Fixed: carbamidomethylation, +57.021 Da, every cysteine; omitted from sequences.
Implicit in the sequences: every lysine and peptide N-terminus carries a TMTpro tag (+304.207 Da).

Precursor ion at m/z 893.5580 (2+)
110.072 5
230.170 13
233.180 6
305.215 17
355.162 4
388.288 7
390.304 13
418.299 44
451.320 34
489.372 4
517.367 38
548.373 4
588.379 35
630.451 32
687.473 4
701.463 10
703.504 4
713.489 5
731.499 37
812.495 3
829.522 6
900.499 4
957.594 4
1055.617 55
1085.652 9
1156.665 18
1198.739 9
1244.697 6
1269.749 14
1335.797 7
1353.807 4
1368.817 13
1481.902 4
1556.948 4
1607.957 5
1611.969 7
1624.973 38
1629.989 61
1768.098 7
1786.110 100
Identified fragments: prec (1786.110), y6 (1055.617), b1 (418.299), b2 (517.367), b4 (731.499), y2 (588.379), y1 (451.320), b3 (630.451), y7 (1156.665), intact tag (305.215), y8 (1269.749), y9 (1368.817), a1 (390.304), y3 (701.463), b8 (1198.739), b7 (1085.652), b9 (1335.797), y4 (829.522), b4-H2O (713.489), H immonium (110.072), int. PEQ (355.162), b6 (957.594), a2 (489.372), a4 (703.504), y4-NH3 (812.495)
Top hit: LVLTPEQLHK (confidence 99%)
PTMs: only the fixed ones | Molecular formula: C70[13C]14H142N16[15N]4O21 | Calculated monoisotopic mass: 1785.1010 Da | Mass error: +0.3 ppm | Share of listed intensity explained: 75% | Bonds covered: 8 of 9 | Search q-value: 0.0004 | From protein: Dynactin subunit 1 (DCTN1, A0A9F5JBJ0) | Residues: 1235-1244 | Measured neutral mass: 1785.101 Da

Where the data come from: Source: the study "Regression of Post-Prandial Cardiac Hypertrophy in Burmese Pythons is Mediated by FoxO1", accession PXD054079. The sample derives from Python bivittatus. Experimental condition: material: heart ventricle tissue; mixed: pooled feeding timepoints (TMT multiplex). The digest was prepared with trypsin. What were the spectra measured on? Q Exactive HF-X. Fragments with a clear isotope pattern were recalculated as singly charged ions.